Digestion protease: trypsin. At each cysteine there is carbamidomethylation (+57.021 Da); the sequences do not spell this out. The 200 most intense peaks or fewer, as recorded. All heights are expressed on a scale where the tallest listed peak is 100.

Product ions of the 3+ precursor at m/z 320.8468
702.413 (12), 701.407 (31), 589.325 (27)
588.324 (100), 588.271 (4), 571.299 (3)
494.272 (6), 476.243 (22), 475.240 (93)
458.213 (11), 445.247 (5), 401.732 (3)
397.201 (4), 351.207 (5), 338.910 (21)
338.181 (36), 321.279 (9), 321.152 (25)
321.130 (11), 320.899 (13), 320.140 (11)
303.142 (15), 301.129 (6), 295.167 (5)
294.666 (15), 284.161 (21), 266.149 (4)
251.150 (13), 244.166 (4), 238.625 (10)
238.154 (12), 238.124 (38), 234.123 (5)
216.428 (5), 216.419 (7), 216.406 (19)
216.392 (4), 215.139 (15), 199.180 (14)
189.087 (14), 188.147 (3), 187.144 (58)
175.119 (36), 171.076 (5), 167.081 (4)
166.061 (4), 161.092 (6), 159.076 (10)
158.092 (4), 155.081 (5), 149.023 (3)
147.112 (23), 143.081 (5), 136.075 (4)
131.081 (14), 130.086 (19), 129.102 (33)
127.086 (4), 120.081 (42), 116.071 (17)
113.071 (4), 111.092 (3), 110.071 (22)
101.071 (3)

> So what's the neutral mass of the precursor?
Evaluating 3 × (m/z − 1.00728) gives 959.519 Da.

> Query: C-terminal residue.
Arginine (R)

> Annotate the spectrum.
175.12,y1 +R
338.18,y2 +Y
475.24,y3 +H
238.12,y3++
588.32,y4 +I
294.67,y4++
701.41,y5 +L
351.21,y5++
401.73,y6++ +T
445.25,y7++ +S
159.08,b2 +AS
158.09,y1-NH3
458.21,y3-NH3
571.30,y4-NH3
131.08,a2
161.09,int. ST-CO
171.08,int. ST-H2O
187.14,int. TL-CO
189.09,int. ST
215.14,int. TL
251.15,int. IH
301.13,int. HY
110.07,imm(H)
136.08,imm(Y)
188.15,int. TL-CO 13C
238.63,y3++ 13C
295.17,y4++ 13C
476.24,y3 13C
589.33,y4 13C
702.41,y5 13C

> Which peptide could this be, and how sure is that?
ASTLIHYR (99%)

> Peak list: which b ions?
b2.

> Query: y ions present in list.
y1, y2, y3, y4, y5, y6 and y7.